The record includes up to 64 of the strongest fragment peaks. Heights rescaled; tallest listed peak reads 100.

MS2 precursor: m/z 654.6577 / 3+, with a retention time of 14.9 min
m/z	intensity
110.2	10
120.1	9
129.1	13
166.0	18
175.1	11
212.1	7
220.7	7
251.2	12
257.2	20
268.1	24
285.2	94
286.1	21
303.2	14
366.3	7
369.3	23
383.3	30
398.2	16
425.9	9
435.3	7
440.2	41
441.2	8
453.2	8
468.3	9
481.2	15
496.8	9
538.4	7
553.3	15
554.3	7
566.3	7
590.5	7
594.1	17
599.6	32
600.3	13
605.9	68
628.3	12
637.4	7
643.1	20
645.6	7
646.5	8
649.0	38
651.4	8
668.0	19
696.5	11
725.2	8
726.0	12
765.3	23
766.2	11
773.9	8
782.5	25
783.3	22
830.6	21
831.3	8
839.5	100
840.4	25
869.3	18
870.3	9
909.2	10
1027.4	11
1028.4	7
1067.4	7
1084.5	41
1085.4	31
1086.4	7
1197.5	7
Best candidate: FHLDDHLGGTSQTIHQR
Certainty: 99%
Monoisotopic mass: 1960.9504 Da
Bonds covered: 15 of 16
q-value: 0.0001
Taxon: Drosophila melanogaster
Precursor neutral mass: 1960.951 Da
Labelled peaks: immonium H 110.2, immonium F 120.1, y_1 175.1, y_3^2 220.7, a_2 or b_4^2 257.2, b_2 or y_2-18 285.2, y_2 303.2, b_6^2 383.3, b_3 398.2, y_7^2 435.3, y_3 440.2, y_3+i 441.2, b_8^2 468.3, b_9^2 496.8, b_10-18^2 538.4, y_4 553.3, y_4+i 554.3, y_11^2 599.6, y_16^3 605.9, b_5 628.3, y_5-17 637.4, precursor-18^3 649.0, y_12^2 668.0, b_13-18^2 696.5, y_13^2 725.2, b_6 765.3, b_6+i 766.2, y_14-18^2 773.9, y_6 782.5, b_15^2 or y_15-18^2 830.6, y_15^2 839.5, y_7 869.3, y_7+i 870.3, y_9 1027.4, y_9+i 1028.4, y_10-17 1067.4, y_10 1084.5, y_10+i 1085.4, y_11 1197.5

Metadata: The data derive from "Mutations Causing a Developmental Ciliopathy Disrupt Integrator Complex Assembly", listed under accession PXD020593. Species listed for the study: Drosophila melanogaster and Homo sapiens. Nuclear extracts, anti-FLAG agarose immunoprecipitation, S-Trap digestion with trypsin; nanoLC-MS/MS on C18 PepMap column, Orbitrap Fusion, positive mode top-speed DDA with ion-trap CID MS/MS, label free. The sample: strain: S2. Protease for the digest: trypsin. Measurements were performed with Orbitrap Fusion as the instrument. Fragment m/z values are accurate only to about 0.5.